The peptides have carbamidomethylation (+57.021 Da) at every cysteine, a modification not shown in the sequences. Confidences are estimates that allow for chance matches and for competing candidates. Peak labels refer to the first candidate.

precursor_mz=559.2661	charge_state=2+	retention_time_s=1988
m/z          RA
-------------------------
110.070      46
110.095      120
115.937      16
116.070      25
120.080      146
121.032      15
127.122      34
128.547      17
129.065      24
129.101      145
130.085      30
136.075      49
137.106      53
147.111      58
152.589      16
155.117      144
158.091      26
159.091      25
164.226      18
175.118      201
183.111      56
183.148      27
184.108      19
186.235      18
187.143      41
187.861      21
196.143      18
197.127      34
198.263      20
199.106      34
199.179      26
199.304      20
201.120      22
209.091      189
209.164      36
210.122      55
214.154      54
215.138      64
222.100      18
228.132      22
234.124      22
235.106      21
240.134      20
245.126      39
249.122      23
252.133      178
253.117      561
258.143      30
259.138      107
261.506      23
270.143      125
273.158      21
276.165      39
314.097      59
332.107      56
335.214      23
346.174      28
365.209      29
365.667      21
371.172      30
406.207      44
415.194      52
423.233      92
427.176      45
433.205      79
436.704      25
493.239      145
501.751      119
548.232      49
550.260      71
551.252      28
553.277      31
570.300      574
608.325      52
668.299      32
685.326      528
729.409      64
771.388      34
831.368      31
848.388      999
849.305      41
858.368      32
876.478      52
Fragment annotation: 120.080 imm F; 136.075 imm Y; 158.091 y1-NH3; 175.118 y1; 249.122 internal FT; 252.133 b2-H2O; 253.117 b2-NH3; 259.138 y2-NH3; 270.143 b2; 276.165 y2; 406.207 y3-NH3; 415.194 b3-H2O; 423.233 y3; 433.205 b3; 548.232 b4; 550.260 precursor-H2O(2+); 553.277 y4-NH3; 570.300 y4; 668.299 y5-NH3; 685.326 y5; 831.368 y6-NH3; 848.388 y6
Putative peptide: (+26)-DKYDFFTR
Match probability: 0.85
Modified residues: an acetaldehyde adduct on the N-terminus | Theoretical neutral mass: 1116.5240 Da | Precursor mass error: -5.7 ppm | Explained intensity: 60% | Bond coverage: 6 of 7 | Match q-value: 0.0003 | Source protein: Uroporphyrinogen decarboxylase (hemE, A5FLE7) | Residues: 39-46 | Neutral mass: 1116.518 Da | Order taken from the database: D1-K2

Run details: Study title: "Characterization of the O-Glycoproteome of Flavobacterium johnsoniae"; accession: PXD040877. Taxon: Flavobacterium johnsoniae UW101. Experimental condition: strain: UW101; material: soluble fraction; extract: SDS-PAGE gel bands, trypsin digest. The protease here was trypsin. Acquisition was done on Orbitrap Fusion Lumos.